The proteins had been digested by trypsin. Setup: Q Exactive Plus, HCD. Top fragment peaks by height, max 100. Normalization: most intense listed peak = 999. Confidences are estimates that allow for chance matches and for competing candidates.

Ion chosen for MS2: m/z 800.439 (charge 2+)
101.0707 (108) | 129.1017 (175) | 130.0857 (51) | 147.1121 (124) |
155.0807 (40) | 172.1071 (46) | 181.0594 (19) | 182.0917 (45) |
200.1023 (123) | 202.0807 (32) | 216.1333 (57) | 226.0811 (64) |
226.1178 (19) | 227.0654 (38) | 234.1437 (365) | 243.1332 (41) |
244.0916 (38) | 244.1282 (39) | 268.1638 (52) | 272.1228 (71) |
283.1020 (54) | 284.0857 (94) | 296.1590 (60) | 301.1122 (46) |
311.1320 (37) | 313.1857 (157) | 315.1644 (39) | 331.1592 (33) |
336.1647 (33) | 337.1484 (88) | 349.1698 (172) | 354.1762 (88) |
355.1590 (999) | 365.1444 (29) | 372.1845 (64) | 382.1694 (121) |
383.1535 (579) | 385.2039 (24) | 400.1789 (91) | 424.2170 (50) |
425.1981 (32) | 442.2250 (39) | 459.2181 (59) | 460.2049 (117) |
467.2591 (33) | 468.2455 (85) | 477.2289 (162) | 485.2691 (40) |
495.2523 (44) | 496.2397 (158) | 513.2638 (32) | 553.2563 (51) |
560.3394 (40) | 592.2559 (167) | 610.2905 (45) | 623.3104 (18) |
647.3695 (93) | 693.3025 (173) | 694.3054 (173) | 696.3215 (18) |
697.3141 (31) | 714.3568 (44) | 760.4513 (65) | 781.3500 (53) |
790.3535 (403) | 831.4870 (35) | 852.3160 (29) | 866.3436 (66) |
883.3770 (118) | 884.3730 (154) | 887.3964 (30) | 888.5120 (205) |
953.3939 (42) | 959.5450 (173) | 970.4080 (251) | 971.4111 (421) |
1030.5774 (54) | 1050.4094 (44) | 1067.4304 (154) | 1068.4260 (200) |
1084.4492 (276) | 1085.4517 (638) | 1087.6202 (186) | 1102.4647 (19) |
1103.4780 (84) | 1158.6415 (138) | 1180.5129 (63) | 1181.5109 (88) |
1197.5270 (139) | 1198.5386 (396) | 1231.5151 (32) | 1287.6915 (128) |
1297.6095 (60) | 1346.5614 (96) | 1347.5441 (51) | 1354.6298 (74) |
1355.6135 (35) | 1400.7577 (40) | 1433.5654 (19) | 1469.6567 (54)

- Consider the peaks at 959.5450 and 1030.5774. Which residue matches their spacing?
  Gap 71.0324: alanine (A), residue mass 71.0371.

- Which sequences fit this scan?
  QAIEAGAAGAISGSAVVK - very high

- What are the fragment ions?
  147.1121 y1 | 560.3394 y6 | 647.3695 y7 | 760.4513 y8 | 831.4870 y9 | 888.5120 y10 | 959.5450 y11 | 1030.5774 y12 | 1158.6415 y14 | 1287.6915 y15 | 1400.7577 y16 | 200.1023 b2 | 313.1857 b3 | 442.2250 b4 | 513.2638 b5 | 129.1017 y1-H2O | 130.0857 y1-NH3 | 182.0917 b2-H2O | 296.1590 b3-NH3 | 424.2170 b4-H2O | 425.1981 b4-NH3 | 495.2523 b5-H2O | 496.2397 b5-NH3 | 553.2563 b6-NH3 | 623.3104 b7-H2O | 101.0707 a1 | 172.1071 a2 | 485.2691 a5 | 315.1644 internal GSAV | 385.2039 internal AIEA

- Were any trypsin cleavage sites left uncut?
  There are none.